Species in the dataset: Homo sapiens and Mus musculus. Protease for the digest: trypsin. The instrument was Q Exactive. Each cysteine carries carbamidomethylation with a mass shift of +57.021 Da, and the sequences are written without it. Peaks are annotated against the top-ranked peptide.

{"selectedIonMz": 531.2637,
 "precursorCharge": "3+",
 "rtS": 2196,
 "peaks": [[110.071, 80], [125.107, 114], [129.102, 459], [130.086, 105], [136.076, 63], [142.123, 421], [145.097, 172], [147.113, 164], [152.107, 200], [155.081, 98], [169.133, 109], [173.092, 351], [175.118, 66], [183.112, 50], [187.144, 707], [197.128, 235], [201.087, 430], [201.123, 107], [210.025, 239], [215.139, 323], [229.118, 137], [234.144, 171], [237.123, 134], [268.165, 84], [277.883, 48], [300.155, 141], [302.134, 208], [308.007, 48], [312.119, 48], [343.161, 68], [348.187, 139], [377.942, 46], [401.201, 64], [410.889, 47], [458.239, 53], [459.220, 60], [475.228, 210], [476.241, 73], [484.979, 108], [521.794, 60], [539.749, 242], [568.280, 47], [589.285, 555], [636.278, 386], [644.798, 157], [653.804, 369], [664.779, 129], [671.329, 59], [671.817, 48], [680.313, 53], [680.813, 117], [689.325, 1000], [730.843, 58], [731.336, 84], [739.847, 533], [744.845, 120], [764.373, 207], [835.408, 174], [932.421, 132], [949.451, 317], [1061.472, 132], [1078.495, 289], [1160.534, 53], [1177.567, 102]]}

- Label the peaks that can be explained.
  147.11 y1, 234.14 y2, 348.19 y3, 476.24 y4, 636.28 y5, 764.37 y6, 835.41 y7, 949.45 y8, 475.23 y8 2+, 1078.50 y9, 539.75 y9 2+, 1177.57 y10, 589.29 y10 2+, 653.80 y11 2+, 689.33 y12 2+, 739.85 y13 2+, 215.14 b2, 129.10 y1-H2O, 130.09 y1-NH3, 458.24 y4-H2O, 459.22 y4-NH3, 932.42 y8-NH3, 1061.47 y9-NH3, 1160.53 y10-NH3, 644.80 y11-H2O 2+, 680.31 y12-H2O 2+, 680.81 y12-NH3 2+, 730.84 y13-H2O 2+, 731.34 y13-NH3 2+, 197.13 b2-H2O, 268.17 b3-H2O, 187.14 a2, 145.10 int(TA-CO), 155.08 int(TA-H2O), 173.09 int(TA), 201.09 int(AE), 201.12 int(EV-CO), 229.12 int(EV), 300.16 int(AEV), 302.13 int(TAE), 343.16 int(VEN), 401.20 int(TAEV)

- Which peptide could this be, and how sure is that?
  1. LTAEVENAKCQNSK (almost certain, 99%)

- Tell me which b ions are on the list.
  b2.